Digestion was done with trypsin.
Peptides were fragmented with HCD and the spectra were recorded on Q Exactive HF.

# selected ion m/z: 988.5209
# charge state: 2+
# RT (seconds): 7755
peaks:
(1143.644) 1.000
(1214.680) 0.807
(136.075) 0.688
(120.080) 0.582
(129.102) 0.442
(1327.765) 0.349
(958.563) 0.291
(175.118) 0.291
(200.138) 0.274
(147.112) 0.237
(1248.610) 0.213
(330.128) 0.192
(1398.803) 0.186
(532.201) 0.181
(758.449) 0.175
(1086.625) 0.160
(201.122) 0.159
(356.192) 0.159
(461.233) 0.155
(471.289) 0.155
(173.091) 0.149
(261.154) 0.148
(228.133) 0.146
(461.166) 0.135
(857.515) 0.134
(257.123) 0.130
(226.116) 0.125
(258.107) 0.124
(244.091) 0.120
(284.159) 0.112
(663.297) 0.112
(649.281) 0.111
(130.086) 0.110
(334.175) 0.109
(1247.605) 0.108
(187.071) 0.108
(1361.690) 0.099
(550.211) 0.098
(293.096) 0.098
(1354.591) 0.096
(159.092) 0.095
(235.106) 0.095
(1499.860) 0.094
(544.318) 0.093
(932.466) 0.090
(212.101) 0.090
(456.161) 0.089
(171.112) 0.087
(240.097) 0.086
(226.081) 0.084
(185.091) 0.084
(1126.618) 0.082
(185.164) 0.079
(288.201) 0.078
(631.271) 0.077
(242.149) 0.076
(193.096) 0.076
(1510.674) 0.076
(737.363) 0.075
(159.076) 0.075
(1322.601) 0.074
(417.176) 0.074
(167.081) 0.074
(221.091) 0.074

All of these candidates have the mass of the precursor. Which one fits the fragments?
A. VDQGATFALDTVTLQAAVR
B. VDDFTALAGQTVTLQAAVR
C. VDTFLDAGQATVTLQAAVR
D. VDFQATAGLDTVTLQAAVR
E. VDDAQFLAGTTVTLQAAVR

Best fit: B

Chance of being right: 99%
Assigned peaks: 120.080 -> immonium F, 171.112 -> internal AV, 173.091 -> internal TA, 175.118 -> y1, 201.122 -> internal TV, 242.149 -> internal LQ, 257.123 -> internal AGQ, 330.128 -> b3, 544.318 -> y5, 631.271 -> b6-H2O, 649.281 -> b6, 758.449 -> y7, 857.515 -> y8, 958.563 -> y9, 1086.625 -> y10, 1126.618 -> y11-NH3, 1143.644 -> y11, 1214.680 -> y12, 1327.765 -> y13, 1398.803 -> y14, 1499.860 -> y15
Likely interfering peptide: NLQQEISDLTEQIAEGGK, charge 2, m/z 986.99; its peaks: 147.112 -> y1, 228.133 -> b2, 261.154 -> y3, 356.192 -> b3, 461.233 -> y5, 932.466 -> y9, 1247.605 -> y12